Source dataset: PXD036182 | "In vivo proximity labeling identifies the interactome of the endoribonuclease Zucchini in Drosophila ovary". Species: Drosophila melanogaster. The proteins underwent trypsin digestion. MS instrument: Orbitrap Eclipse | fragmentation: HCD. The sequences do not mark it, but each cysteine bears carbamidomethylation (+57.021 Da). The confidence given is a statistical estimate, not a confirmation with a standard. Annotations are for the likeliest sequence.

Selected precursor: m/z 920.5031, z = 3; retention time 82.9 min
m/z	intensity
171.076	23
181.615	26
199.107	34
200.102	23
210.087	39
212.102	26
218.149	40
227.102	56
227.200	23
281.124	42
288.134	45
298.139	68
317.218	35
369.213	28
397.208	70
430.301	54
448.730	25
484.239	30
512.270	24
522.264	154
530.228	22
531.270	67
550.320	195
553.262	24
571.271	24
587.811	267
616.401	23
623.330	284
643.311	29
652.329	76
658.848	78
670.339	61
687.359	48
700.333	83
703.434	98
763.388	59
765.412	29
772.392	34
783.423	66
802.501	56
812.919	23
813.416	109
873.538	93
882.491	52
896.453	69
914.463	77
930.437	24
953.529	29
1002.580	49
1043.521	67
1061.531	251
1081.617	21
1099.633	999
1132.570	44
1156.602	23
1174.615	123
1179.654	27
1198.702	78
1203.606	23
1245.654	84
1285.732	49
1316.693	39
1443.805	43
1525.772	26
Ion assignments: 218.15 = y(2) +AK | 317.22 = y(3) +V | 430.30 = y(4) +I | 616.40 = y(6) +SV | 703.43 = y(7) +S | 802.50 = y(8) +V | 873.54 = y(9) +A | 1002.58 = y(10) +E | 1099.63 = y(11) +P | 550.32 = y(11)(2+) | 1198.70 = y(12) +V | 1285.73 = y(13) +S | 1443.81 = y(15) +GT | 512.27 = b(5) | 643.31 = b(6) +M | 700.33 = b(7) +G | 813.42 = b(8) +I | 914.46 = b(9) +T | 1061.53 = b(10) +F | 1174.62 = b(11) +L | 1245.65 = b(12) +A | 1316.69 = b(13) +A | 1081.62 = y(11)-H2O | 896.45 = b(9)-H2O | 1043.52 = b(10)-H2O | 1156.60 = b(11)-H2O | 199.11 = PE-CO internal | 200.10 = AAG internal | 227.10 = PE internal | 298.14 = PEA internal | 397.21 = VPEA internal | 484.24 = PEAVS internal | 530.23 = PDSVM internal | 571.27 = PEAVSS internal
Proposed sequence: IPDSVMGITFLAAGTSVPEAVSSVIVAK (probable, 95%)
Calculated mass: 2758.4827 Da; Precursor mass error: +1.7 ppm; Share of listed intensity explained: 64%; From protein: Zydeco, isoform F (zyd, Q5LJX8); Position in protein: 402-429; Neutral mass: 2758.487 Da; Order taken from the database: I1-V5, G14-T15, S23-V24, A27-K28